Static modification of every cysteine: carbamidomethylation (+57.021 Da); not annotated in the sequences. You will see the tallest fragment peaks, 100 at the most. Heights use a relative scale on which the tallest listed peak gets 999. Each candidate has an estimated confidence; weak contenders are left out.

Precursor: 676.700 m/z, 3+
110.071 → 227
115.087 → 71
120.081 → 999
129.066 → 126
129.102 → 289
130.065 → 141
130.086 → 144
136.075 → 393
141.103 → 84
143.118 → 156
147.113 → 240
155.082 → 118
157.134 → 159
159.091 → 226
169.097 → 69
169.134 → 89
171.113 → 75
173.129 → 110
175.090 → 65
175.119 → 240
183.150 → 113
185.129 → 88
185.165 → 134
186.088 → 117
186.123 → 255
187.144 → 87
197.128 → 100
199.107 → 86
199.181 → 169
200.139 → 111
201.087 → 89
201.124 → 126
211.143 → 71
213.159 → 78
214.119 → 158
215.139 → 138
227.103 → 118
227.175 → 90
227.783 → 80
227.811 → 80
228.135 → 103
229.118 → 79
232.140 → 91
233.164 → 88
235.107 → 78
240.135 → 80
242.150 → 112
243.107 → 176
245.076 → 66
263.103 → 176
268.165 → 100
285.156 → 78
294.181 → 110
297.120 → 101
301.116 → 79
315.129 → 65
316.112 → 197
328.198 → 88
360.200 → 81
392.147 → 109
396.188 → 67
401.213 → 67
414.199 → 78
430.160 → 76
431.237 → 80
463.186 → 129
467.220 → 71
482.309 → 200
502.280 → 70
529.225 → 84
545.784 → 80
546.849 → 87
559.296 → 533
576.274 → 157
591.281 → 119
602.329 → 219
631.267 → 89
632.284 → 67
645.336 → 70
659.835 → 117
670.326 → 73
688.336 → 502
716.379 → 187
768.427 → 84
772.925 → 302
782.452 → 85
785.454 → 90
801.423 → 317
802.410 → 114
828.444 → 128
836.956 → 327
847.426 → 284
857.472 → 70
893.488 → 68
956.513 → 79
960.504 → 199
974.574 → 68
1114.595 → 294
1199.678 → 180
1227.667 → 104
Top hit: GANIQLLDLPGIIEGAAQGR and a sodium ion in place of a proton (+21.982 Da), position not fixed by the fragments
Match confidence: 0.90
Source protein: Developmentally-regulated GTP-binding protein 2 (Drg2, Q9QXB9); Residues: 108-127
Ion assignments: 129.066 b2; 175.119 y1; 232.140 y2; 243.107 b3; 268.165 int LPG; 360.200 y3; 401.213 y8²⁺; 431.237 y4; 467.220 b5-NH3; 502.280 y5; 559.296 y6; 659.835 y13²⁺; 670.326 y7-H2O; 688.336 y7; 716.379 y14²⁺; 772.925 y15²⁺; 801.423 y8; 828.444 y16-NH3²⁺; 836.956 y16²⁺; 847.426 b8; 893.488 y17²⁺; 960.504 b9; 1114.595 b11; 1199.678 a12; 1227.667 b12

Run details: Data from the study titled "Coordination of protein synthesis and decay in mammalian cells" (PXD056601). Species sampled: Mus musculus. Digestion was done with trypsin. Setup: Orbitrap Exploris 480, HCD.